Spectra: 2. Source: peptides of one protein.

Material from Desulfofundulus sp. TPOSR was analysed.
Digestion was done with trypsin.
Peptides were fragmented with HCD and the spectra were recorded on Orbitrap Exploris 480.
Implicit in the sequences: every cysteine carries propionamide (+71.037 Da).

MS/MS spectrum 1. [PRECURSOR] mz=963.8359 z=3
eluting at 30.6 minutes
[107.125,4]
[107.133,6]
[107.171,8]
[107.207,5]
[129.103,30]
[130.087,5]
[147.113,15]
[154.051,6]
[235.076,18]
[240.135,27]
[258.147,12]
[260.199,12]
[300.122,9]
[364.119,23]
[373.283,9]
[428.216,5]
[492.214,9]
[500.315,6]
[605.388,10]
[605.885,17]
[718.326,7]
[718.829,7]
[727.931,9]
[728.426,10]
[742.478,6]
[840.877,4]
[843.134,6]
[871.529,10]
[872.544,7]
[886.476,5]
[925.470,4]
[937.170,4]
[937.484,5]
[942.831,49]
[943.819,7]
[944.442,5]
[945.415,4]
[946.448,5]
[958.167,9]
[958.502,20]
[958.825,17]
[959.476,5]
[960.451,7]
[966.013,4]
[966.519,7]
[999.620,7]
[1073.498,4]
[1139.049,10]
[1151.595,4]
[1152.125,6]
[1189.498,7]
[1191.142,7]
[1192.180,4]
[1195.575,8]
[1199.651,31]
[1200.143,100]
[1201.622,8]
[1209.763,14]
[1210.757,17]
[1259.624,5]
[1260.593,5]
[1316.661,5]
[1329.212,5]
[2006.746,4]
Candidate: SM(ox)EKPGTNVTGTTDMNPIKEQLQLLK (99%)
Ions assigned: 129.103 = y1-H2O | 130.087 = y1-NH3 | 147.113 = y1 | 235.076 = b2 | 240.135 = int(VTG-H2O) | 258.147 = int(VTG) | 260.199 = y2 | 300.122 = b3-CH4SO | 364.119 = b3 | 373.283 = y3 | 428.216 = b4-CH4SO | 492.214 = b4 | 500.315 = y8++ | 605.388 = y10++ | 718.326 = b14++ | 718.829 = b14++ iso1 | 727.931 = y12++ | 742.478 = y6 | 840.877 = b16++ | 871.529 = y7 | 886.476 = y15++ | 958.167 = precursor-NH3+++ | 958.502 = precursor-NH3+++ iso1 | 960.451 = b9 | 999.620 = y8 | 1191.142 = y22-NH3++ | 1199.651 = y22++ | 1209.763 = y10 | 1210.757 = y10 iso1

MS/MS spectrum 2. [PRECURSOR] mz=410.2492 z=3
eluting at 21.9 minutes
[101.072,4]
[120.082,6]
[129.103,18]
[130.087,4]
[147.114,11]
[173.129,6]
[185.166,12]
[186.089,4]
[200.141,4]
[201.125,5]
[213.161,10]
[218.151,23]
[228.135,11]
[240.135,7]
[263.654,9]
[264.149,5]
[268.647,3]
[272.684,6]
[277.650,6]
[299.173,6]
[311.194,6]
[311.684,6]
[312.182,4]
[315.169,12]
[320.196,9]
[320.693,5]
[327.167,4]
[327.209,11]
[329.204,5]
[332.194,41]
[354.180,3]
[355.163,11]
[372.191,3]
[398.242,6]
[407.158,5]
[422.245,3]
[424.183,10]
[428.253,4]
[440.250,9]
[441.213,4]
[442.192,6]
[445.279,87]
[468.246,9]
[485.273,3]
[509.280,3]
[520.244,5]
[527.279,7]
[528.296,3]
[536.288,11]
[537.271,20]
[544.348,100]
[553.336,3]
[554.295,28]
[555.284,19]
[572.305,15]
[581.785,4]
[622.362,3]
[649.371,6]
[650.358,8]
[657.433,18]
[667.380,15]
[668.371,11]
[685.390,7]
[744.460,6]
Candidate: QKDLSIVLNAK (99%)
Ions assigned: 101.072 = a1 | 129.103 = y1-H2O | 130.087 = y1-NH3 | 147.114 = y1 | 185.166 = int(IV-CO) | 186.089 = int(NA) | 200.141 = y2-H2O | 201.125 = y2-NH3 | 213.161 = int(IV) | 218.151 = y2 | 228.135 = int(LN) | 240.135 = b2-NH3 | 277.650 = b5-H2O++ | 299.173 = int(LNA) | 315.169 = y3-NH3 | 332.194 = y3 | 354.180 = b3-H2O | 355.163 = b3-NH3 | 372.191 = b3 | 398.242 = int(VLNA) | 428.253 = y4-NH3 | 445.279 = y4 | 468.246 = b4-NH3 | 485.273 = b4 | 544.348 = y5 | 554.295 = b5-H2O | 555.284 = b5-NH3 | 572.305 = b5 | 657.433 = y6 | 667.380 = b6-H2O | 668.371 = b6-NH3 | 685.390 = b6 | 744.460 = y7

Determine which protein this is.
Putative ABC transport system substrate-binding protein (SAMN02745219_02680, A0A1M6JRJ3, Desulfofundulus thermosubterraneus).

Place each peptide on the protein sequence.
SMEKPGTNVTGTTDMNPIKEQLQLLK (136-161), QKDLSIVLNAK (298-308).

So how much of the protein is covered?
In residues: 37 of 330, or 11%.